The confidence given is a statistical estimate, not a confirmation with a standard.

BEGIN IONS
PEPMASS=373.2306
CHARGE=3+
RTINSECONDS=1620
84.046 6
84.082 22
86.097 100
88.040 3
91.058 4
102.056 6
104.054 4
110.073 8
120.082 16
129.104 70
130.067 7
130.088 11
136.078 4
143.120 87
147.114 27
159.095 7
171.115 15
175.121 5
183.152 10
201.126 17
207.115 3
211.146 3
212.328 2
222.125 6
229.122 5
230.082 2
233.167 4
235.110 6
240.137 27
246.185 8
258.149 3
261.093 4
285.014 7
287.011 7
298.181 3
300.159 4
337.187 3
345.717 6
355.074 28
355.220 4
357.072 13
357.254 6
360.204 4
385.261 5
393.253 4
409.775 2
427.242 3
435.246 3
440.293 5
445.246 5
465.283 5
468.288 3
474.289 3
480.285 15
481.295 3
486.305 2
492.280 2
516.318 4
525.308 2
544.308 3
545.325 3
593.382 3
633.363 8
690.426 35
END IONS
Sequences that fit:
1) GLEKPISFVK [99%]
Chemical formula: C53H88N12O14 | Calculated mass: 1116.6543 Da | Share of listed intensity explained: 74% | Cleavages seen: 8 of 9 | Source protein: NBAS subunit of NRZ tethering complex (NBAS, A2RRP1) | Position in protein: 1054-1063 | Protein's organism: Homo sapiens | Order taken from the database: G1-L2
Labelled peaks: imm. E-H2O (84.05) | imm. K-NH3 (84.08) | imm. L/I (86.10) | imm. E (102.06) | imm. F (120.08) | y1-H2O (129.10) | y1-NH3 (130.09) | a2 (143.12) | y1 (147.11) | b2 (171.12) | int(PI-CO) (183.15) | int(IS) (201.13) | int(SF-CO) (207.12) | int(PI) (211.15) | int(SF) (235.11) | int(EK-H2O) (240.14) | y2 (246.19) | int(EK) (258.15) | int(PIS) (298.18) | b3 (300.16) | y6²⁺ (345.72) | y3 (393.25) | int(PISF) (445.25) | y8-H2O²⁺ (465.28) | int(LEKP) (468.29) | y8²⁺ (474.29) | y4 (480.29) | b5 (525.31) | y6 (690.43)

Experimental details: Sampled organism(s): Homo sapiens. The sample: strain: HK-2; material: cells. Digestion: trypsin. Precursors were fragmented using HCD; instrument: Q Exactive.